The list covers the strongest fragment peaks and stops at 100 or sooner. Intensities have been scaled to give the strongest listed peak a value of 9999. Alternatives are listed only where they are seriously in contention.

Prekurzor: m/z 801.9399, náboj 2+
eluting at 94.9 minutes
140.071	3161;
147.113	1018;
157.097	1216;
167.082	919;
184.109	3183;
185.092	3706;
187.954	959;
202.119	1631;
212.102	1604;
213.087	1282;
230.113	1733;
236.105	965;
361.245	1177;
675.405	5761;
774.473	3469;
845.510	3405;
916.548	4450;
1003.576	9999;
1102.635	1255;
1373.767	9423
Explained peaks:
- y11+, 1003.58
- y15+, 1373.77
- y7+, 675.41
- y10+, 916.55
- int(PS), 185.09
- y8+, 774.47
- y9+, 845.51
- b2+, 230.11
- a2+, 202.12
- b2-H2O+, 212.10
- b2-NH3+, 213.09
- int(VG), 157.10
- y3+, 361.25
- y1+, 147.11
- int(PS-H2O), 167.08
Rank 1: QTPSSVSAAVGGTVTIK (prob. 0.99)
Modified residues: none
Theoretical neutral mass: 1601.8625 Da
Intensity explained: 84%
Precursor neutral mass: 1601.865 Da
Specificity: one end was not made by the enzyme
Residues the ladder does not order: Q1-T2, P3-V6, G11-V14, T15-I16

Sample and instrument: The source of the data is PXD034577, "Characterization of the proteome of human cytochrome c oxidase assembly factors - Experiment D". The sample is from Homo sapiens. The sample: strain: HEK293T; treatment: pull-down of PET191. Peptides were produced with trypsin as the protease. These spectra were measured on LTQ Orbitrap.